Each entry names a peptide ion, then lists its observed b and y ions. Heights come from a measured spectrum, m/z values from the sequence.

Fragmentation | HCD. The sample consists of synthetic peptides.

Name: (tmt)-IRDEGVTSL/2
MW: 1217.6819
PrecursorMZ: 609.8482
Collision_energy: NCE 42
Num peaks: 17
132.10 63 y1
219.13 100 y2
320.18 7 y3
343.25 18 b1
372.22 56 b4^2
400.73 78 b5^2
450.26 38 b6^2
499.36 7 b2
500.78 30 b7^2
544.30 19 b8^2
614.38 11 b3
743.42 9 b4
800.45 29 b5
876.44 4 y8
899.51 13 b6
1000.56 4 b7
1087.59 1 b8

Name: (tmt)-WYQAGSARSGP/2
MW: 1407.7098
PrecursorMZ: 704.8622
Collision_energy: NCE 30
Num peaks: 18
116.07 35 y1
173.09 38 y2
260.12 21 y3
416.25 100 b1
487.26 8 y5
574.29 7 y6
575.30 80 b8^2
579.31 42 b2
618.82 24 b9^2
631.32 30 y7
647.33 32 b10^2
702.35 45 y8
707.37 52 b3
778.41 29 b4
830.41 35 y9
835.43 11 b5
922.46 15 b6
993.47 86 y10

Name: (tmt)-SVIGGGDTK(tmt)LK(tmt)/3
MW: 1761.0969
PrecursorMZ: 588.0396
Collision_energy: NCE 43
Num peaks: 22
317.20 100 b1
376.28 84 y1
416.27 84 b2
423.81 7 y3^2
474.34 67 y4^2
489.36 40 y2
529.35 40 b3
560.36 5 y6^2
586.38 13 b4
588.87 8 y7^2
617.38 32 y8^2
637.38 11 b9^2
643.40 7 b5
673.92 28 y9^2
693.92 5 b10^2
700.42 6 b6
723.46 8 y10^2
815.45 37 b7
916.49 5 b8
947.67 5 y4
1176.74 3 y7
1233.76 13 y8

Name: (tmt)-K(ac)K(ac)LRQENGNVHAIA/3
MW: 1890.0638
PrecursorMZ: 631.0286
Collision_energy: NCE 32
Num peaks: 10
203.14 2 y2
411.24 4 y4
420.29 1 b4^2
548.84 2 b6^2
605.86 2 b7^2
634.37 4 b8^2
691.39 49 b9^2
740.93 100 b10^2
809.45 8 b11^2
844.97 3 b12^2